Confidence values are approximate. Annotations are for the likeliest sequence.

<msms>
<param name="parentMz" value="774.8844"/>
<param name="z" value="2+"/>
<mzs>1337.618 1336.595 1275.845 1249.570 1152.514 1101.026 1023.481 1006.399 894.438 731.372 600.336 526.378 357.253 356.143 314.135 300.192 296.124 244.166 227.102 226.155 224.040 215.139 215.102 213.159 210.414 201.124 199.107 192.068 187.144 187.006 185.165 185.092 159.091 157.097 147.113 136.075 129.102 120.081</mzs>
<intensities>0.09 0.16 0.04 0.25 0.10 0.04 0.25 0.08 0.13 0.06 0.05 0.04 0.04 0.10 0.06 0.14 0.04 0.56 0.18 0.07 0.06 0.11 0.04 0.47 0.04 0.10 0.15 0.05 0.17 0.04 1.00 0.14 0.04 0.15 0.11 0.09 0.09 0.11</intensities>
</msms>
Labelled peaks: y1 +K (147.11); y2 +P (244.17); y3 +L (357.25); y5 +NE (600.34); y6 +M (731.37); y7 +Y (894.44); y8 +E (1023.48); y9 +E (1152.51); y10 +P (1249.57); y11 +S (1336.60); b2 +VI (213.16); b3 +S (300.19); y1-H2O (129.10); y2-H2O (226.16); a2 (185.17); internal-SP-CO (157.10); internal-SP (185.09); internal-PE-CO (199.11); internal-IS (201.12); internal-PE (227.10); internal-SPE-H2O (296.12); internal-SPE (314.14); internal-PEE (356.14); Y immonium (136.08)
Candidate sequences: {"VISPEEYMNELPK": "99%"}
Molecular formula: C69H109N15O23S
Matched intensity: 83%
Bonds covered: 10 of 12
Residues the ladder does not order: V1-I2, N9-E10

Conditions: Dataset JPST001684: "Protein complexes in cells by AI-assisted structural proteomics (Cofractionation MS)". The specimen is from Bacillus subtilis subsp. subtilis str. 168. The study maps protein–protein interactions in Bacillus subtilis by combining in-cell crosslinking MS, co-fractionation MS and AlphaFold-Multimer structure prediction. In this co-fractionation dataset, lysates of cells crosslinked in vivo with DSSO and of untreated cells (three replicates each) were separated by size exclusion chromatography and fractions analysed by label-free LC-MS/MS to compare co-elution profiles. Sample conditions: strain: 168. The sample was digested using trypsin. Instrument used: Q Exactive.